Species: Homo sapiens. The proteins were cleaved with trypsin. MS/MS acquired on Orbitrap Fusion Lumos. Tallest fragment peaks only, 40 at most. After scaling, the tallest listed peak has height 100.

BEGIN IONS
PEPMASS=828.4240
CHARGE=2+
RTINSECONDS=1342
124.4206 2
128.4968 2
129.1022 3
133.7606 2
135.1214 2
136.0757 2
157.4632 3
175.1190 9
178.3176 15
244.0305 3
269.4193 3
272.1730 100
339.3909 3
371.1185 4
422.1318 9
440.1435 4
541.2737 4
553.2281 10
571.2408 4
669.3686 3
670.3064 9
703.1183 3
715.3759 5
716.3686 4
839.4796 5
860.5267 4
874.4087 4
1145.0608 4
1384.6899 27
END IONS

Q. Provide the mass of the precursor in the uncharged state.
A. 1654.833 Da; that is (m/z − 1.00728) times 2.

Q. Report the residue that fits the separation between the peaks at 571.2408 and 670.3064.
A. Taking the difference yields 99.0656, in agreement with valine (V), residue mass 99.0684.

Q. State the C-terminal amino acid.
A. Arginine, R.

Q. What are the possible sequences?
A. [-17.0265]-QGDSSLVFGIKPGDPR
Confidence in the match: 0.99

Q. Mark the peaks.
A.
y1: 175.1190
y2: 272.1730
y5: 541.2737
y6: 669.3686
y8: 839.4796
b4: 371.1185
b6: 571.2408
b7: 670.3064
b9: 874.4087
b14: 1384.6899
b5-H2O: 440.1435
b6-H2O: 553.2281